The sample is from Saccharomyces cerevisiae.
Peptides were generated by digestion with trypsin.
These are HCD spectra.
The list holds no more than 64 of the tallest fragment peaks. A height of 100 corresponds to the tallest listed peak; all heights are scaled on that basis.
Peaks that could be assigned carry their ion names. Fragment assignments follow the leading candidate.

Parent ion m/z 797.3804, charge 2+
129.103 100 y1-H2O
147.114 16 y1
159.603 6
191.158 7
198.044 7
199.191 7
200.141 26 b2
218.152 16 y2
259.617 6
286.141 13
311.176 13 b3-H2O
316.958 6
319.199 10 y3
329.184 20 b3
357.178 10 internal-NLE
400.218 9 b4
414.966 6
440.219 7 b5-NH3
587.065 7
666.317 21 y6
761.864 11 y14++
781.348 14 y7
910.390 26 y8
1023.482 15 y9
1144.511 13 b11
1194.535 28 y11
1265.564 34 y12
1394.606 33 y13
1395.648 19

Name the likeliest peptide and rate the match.
AKEAGNLEDSEMTAK [99%]

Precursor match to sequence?
Theoretical m/z = 797.3749, thus error = +6.9 ppm.

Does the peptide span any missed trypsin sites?
missed=1; after K2.

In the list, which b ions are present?
b2, b3, b4 and b11.

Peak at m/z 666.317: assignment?
m/z 666.317 = y6; the last 6 residues (SEMTAK), charge 1+.